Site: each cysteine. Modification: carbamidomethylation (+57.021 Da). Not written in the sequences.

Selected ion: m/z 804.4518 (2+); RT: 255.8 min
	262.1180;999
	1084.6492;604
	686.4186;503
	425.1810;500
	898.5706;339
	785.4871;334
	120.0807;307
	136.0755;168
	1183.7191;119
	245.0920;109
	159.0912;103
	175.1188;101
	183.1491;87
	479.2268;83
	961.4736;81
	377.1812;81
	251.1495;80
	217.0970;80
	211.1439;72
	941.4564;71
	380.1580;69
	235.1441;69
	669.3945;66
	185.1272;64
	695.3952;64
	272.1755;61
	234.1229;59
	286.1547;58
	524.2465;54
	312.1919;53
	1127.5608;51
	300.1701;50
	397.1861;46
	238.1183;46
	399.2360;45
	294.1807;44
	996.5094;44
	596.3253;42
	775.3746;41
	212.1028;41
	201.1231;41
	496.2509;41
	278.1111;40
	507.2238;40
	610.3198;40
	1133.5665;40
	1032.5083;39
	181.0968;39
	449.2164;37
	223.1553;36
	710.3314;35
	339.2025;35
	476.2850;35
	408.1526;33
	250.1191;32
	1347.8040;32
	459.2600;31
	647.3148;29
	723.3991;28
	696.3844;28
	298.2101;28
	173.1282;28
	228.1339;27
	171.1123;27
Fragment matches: 120.08: imm. F, 136.08: imm. Y, 159.09: imm. W, 173.13: internal SI-CO, 175.12: y1, 183.15: internal PI-CO, 201.12: internal SI, 211.14: internal PI, 234.12: a2, 245.09: b2-NH3, 250.12: internal NY-CO, 262.12: b2, 272.18: internal WI-CO, 278.11: internal NY, 286.15: internal VW, 294.18: internal PIT-H2O, 300.17: internal WI, 312.19: internal PIT, 377.18: internal NYV, 397.19: a3, 399.24: internal VWI, 408.15: b3-NH3, 425.18: b3, 449.22: internal YVW, 459.26: y4-NH3, 476.29: y4, 496.25: a4, 507.22: b4-NH3, 524.25: b4, 669.39: y6-NH3, 686.42: y6, 710.33: b5, 785.49: y7, 898.57: y8, 1084.65: y9, 1183.72: y10
Top hit: FNYVWIVPITSIR - 99%
Chemical formula: C79H118N18O18 | Mass error: +1.2 ppm | From protein: Aminopeptidase N (ANPEP, P15144) | Organism: Homo sapiens | Measured neutral mass: 1606.889 Da | Order not shown by the fragments: F1-N2, P8-I9, T10-I12

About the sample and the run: Taxon: Homo sapiens. The sample: material: eutopic endometrial stromal cells; method: SILAC spike-in standard, Q Exactive LC-MS/MS. The data were collected using HCD fragmentation.